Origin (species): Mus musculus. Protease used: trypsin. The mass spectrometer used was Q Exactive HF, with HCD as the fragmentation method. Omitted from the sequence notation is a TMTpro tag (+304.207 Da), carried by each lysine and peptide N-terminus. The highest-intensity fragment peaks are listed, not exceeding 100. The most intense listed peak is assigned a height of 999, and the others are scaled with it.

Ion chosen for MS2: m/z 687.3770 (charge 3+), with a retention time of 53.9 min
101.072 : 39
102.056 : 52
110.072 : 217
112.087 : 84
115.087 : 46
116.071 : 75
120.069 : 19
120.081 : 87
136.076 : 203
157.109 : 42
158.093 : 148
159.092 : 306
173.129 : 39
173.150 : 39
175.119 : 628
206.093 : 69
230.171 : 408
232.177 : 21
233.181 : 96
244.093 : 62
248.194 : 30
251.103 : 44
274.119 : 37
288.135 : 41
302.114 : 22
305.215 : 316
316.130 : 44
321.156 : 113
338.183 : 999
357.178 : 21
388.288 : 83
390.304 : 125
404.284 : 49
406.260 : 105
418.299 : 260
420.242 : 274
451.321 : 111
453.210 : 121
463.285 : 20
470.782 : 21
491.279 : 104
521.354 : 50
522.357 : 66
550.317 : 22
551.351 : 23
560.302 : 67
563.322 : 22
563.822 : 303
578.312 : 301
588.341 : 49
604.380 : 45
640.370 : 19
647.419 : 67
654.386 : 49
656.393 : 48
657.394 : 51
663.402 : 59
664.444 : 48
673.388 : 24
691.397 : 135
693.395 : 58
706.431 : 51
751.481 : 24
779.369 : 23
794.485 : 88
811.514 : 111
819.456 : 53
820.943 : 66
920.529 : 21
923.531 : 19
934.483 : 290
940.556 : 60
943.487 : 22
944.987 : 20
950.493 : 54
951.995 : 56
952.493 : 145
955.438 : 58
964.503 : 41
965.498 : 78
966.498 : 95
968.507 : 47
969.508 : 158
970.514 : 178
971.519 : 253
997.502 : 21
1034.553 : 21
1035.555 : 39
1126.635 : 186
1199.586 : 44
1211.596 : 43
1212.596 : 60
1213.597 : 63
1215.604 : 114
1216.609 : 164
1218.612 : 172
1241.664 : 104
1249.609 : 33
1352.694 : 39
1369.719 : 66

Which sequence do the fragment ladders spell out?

Since the precursor at m/z 687.3770 has charge 3+, its neutral mass is 2059.109 Da.

y-ion ladder, read starting at the C-terminus, from H2O plus a proton (19.018):
y1 175.119: +156.101 = R
y3 664.444: +489.325 = perhaps G + K(+304.21) (order unknown)
y4 811.514: +147.070 = F
y5 940.556: +129.042 = E
y6 1126.635: +186.079 = W
y7 1241.664: +115.029 = D
y8 1369.719: +128.055 = Q
From the final y ion to the full peptide (MH+): 690.40 = an unresolved gap

Series: b; read from: N-terminus; start: a proton (1.007):
b1 420.242: +419.235 = D with the terminal +304.21
b2 491.279: +71.037 = A
b3 578.312: +87.033 = S
b4 691.397: +113.085 = L/I
b5 819.456: +128.059 = Q
b6 934.483: +115.027 = D
b8 1249.609: +315.126 = perhaps E + W (order unknown)

These steps get as far as DASLQDWEF[489.325]R, leaving the gaps open. L stands for leucine or isoleucine, which have the same mass.

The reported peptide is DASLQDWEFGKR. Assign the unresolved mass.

489.325 Da is GK[TMTpro], whose residues add up to 489.324.
The peptide's calculated mass is 2059.098 Da.

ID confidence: near certain
Assigned peaks: 175.12 -> y1, 664.44 -> y3, 811.51 -> y4, 406.26 -> y4 2+, 940.56 -> y5, 470.78 -> y5 2+, 1126.64 -> y6, 563.82 -> y6 2+, 1241.66 -> y7, 1369.72 -> y8, 820.94 -> y11 2+, 420.24 -> b1, 491.28 -> b2, 578.31 -> b3, 691.40 -> b4, 819.46 -> b5, 934.48 -> b6, 1249.61 -> b8, 157.11 -> y1-H2O, 158.09 -> y1-NH3, 647.42 -> y3-NH3, 794.49 -> y4-NH3, 923.53 -> y5-NH3, 1352.69 -> y8-NH3, 560.30 -> b3-H2O, 673.39 -> b4-H2O, 463.29 -> a2, 550.32 -> a3, 663.40 -> a4, 357.18 -> internal LQD, 101.07 -> immonium Q, 102.06 -> immonium E, 112.09 -> immonium R-NH3, 120.08 -> immonium F, 159.09 -> immonium W, 305.22 -> intact tag